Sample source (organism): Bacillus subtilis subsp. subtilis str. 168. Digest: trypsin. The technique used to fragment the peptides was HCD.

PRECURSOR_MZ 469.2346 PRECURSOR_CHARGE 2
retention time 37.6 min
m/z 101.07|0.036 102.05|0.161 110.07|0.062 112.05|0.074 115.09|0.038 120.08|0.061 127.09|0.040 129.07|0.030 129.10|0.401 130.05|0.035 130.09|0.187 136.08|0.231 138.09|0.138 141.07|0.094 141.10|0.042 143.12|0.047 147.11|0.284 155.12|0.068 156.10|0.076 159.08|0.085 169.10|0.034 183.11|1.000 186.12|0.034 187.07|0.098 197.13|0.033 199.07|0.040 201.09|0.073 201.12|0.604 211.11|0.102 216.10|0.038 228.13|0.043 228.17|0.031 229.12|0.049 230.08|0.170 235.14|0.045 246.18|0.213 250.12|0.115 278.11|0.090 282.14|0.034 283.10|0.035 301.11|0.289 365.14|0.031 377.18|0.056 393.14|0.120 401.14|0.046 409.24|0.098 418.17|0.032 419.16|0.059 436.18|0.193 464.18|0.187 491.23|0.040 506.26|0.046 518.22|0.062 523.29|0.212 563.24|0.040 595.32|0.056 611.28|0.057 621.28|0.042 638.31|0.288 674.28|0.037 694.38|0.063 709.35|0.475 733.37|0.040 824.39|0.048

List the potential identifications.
{"EVADNYVK": "99%"}

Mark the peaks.
a1 (102.05) | y1-H2O (129.10) | y1-NH3 (130.09) | Y immonium (136.08) | y1 (147.11) | a2 (201.12) | b2-H2O (211.11) | y2-H2O (228.17) | b2 (229.12) | y2 (246.18) | b3-H2O (282.14) | int ADN (301.11) | int NYV (377.18) | int DNY (393.14) | y3 (409.24) | int ADNY (464.18) | y4-NH3 (506.26) | y4 (523.29) | y5-NH3 (621.28) | y5 (638.31) | b6-H2O (674.28) | y6 (709.35)

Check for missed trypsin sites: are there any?
None.

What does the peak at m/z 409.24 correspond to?
It is y3 at m/z 409.24: the last 3 residues (YVK), charge 1+.